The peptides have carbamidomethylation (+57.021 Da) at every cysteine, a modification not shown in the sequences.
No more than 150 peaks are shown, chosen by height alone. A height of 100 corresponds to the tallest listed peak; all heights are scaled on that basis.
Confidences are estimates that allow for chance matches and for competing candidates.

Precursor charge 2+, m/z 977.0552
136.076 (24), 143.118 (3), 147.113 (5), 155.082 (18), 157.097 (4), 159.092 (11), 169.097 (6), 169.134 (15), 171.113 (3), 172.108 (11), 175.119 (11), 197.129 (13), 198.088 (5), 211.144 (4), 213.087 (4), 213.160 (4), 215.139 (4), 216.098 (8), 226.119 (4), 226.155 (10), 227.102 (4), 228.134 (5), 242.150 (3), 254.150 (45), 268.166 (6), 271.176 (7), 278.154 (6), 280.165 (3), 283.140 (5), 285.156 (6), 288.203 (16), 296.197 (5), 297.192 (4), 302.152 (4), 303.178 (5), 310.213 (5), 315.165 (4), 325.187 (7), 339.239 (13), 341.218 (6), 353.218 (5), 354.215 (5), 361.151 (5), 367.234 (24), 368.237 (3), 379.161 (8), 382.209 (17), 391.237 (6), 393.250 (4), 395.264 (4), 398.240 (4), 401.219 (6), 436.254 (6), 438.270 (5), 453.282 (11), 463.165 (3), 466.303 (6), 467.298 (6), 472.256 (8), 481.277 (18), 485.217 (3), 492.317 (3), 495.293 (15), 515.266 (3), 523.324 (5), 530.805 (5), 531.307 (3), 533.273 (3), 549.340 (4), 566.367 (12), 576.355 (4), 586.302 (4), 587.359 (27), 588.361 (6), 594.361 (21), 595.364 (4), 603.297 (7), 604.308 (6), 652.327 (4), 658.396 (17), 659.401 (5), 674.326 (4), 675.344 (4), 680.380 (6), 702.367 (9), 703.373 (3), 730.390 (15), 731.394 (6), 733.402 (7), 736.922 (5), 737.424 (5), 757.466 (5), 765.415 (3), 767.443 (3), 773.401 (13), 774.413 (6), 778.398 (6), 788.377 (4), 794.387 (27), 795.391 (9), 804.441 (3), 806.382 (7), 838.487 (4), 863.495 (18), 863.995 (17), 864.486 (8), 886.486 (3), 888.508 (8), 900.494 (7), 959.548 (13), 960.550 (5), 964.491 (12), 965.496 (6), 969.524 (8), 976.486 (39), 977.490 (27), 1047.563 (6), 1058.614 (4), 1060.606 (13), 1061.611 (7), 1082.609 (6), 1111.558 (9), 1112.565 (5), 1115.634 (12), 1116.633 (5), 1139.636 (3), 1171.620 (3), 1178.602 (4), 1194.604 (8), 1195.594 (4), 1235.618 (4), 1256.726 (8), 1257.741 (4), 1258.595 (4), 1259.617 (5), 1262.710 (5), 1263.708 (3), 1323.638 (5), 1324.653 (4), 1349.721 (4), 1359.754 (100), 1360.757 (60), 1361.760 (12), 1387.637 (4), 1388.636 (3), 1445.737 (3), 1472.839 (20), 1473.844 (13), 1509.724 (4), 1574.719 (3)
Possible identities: {"VGAPGVLPFGVAMVAPVIMK": 0.99}
Formula: C92H153N21O21S2
Intensity explained: 47%
Taxon: Cupriavidus necator
Observed mass: 1952.096 Da
Order taken from the database: V1-G2, P16-V17
Fragment matches: 147.113 -> y1; 157.097 -> b2; 226.119 -> int. GAP; 228.134 -> b3; 254.150 -> int. PGV; 268.166 -> int. VAP; 278.154 -> y2; 283.140 -> int. GAPG; 297.192 -> a4; 302.152 -> int. PFG; 310.213 -> int. VLP; 325.187 -> b4; 354.215 -> a5; 367.234 -> int. PGVL; 368.237 -> int. PGVL iso1; 382.209 -> b5; 391.237 -> y3; 401.219 -> int. PFGV; 453.282 -> a6; 472.256 -> int. PFGVA; 481.277 -> b6; 566.367 -> a7; 576.355 -> b7-H2O; 587.359 -> y5; 588.361 -> y5 iso1; 594.361 -> b7; 595.364 -> b7 iso1; 603.297 -> int. PFGVAM; 658.396 -> y6; 659.401 -> y6 iso1; 680.380 -> y13^2+; 736.922 -> y14^2+; 737.424 -> y14^2+ iso1; 757.466 -> y7; 838.487 -> b9; 863.495 -> y17^2+; 863.995 -> y17^2+ iso1; 888.508 -> y8; 959.548 -> y9; 960.550 -> y9 iso1; 1058.614 -> y10; 1115.634 -> y11; 1116.633 -> y11 iso1; 1262.710 -> y12; 1263.708 -> y12 iso1; 1359.754 -> y13; 1360.757 -> y13 iso1; 1361.760 -> y13 iso2; 1472.839 -> y14; 1473.844 -> y14 iso1

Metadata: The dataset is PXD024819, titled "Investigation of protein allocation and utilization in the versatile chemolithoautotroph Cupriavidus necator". Derived from Cupriavidus necator H16. Conditions of this sample: strain: H16 (DSM 428); genome: GCA_000009285.2; material: whole cells; setting: chemostat steady state; medium: minimal medium, ammonium limitation (fructose carbon source); dilution rate: 0.20 per hour. Protease: trypsin. Which instrument and fragmentation? Q Exactive HF and HCD.